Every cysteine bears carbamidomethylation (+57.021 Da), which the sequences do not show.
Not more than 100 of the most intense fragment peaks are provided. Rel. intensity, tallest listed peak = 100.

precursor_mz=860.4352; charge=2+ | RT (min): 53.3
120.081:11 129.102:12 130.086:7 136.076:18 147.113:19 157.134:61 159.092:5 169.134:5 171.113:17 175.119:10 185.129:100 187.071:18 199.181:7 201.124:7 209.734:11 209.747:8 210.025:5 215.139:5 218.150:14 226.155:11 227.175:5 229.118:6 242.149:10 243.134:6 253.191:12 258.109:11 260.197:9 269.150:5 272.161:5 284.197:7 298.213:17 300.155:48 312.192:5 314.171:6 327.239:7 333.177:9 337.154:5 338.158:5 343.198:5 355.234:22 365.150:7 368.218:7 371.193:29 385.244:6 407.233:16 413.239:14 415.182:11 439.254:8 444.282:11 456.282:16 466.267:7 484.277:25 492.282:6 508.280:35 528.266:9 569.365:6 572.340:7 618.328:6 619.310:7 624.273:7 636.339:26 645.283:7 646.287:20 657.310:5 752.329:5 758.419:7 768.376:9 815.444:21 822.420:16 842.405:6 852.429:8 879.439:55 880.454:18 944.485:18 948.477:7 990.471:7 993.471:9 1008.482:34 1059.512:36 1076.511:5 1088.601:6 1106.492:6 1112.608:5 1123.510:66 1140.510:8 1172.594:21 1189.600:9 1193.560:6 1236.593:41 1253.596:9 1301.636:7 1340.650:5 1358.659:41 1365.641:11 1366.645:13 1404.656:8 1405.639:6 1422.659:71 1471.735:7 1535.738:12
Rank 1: ALIGELDEGWQTM[Oxidation]LK (99%)
Molecular formula: C76H122N18O25S | Calculated mass: 1718.8549 Da | Precursor mass error: +0.5 ppm | Intensity explained: 73% | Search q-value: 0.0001 | From protein: Probable thylakoid lumen protein sll0997 (sll0997, P73126) | Residues: 269-283 | Order not fixed by the main ion series: A1-L2
Fragment ions: 129.102 = y1-H2O+ | 130.086 = y1-NH3+ | 147.113 = y1+ | 157.134 = a2+ | 159.092 = immonium W | 171.113 = internal IG | 185.129 = b2+ | 187.071 = internal GE | 199.181 = internal LI-CO | 201.124 = internal LD-CO | 215.139 = internal EL-CO | 227.175 = internal LI | 229.118 = internal LD | 243.134 = internal EL | 260.197 = y2+ | 284.197 = internal LIG | 298.213 = b3+ | 300.155 = internal IGE | 327.239 = a4+ | 355.234 = b4+ | 407.233 = y3+ | 413.239 = internal LIGE | 415.182 = internal GELD | 444.282 = y4-CH4SO+ | 456.282 = a5+ | 466.267 = b5-H2O+ | 484.277 = b5+ | 508.280 = y4+ | 572.340 = y5-CH4SO+ | 618.328 = y5-H2O+ | 619.310 = y5-NH3+ | 636.339 = y5+ | 758.419 = y6-CH4SO+ | 768.376 = y13++ | 815.444 = y7-CH4SO+ | 822.420 = y6+ | 879.439 = y7+ | 944.485 = y8-CH4SO+ | 990.471 = y8-H2O+ | 1008.482 = y8+ | 1059.512 = y9-CH4SO+ | 1106.492 = y9-NH3+ | 1123.510 = y9+ | 1172.594 = y10-CH4SO+ | 1236.593 = y10+ | 1301.636 = y11-CH4SO+ | 1358.659 = y12-CH4SO+ | 1365.641 = y11+ | 1366.645 = y11+ isotope | 1404.656 = y12-H2O+ | 1405.639 = y12-NH3+ | 1422.659 = y12+ | 1471.735 = y13-CH4SO+ | 1535.738 = y13+

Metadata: Organism: Synechocystis sp. PCC 6803 substr. GT-I. The sample: strain: PCC 6803 substrain GT-I; material: cells; medium: BG-11; setting: turbidostat photobioreactor, artificial day-night light regime, 7% CO2. Digestion: trypsin. The mass spectrometer used was Q Exactive HF, with HCD as the fragmentation method.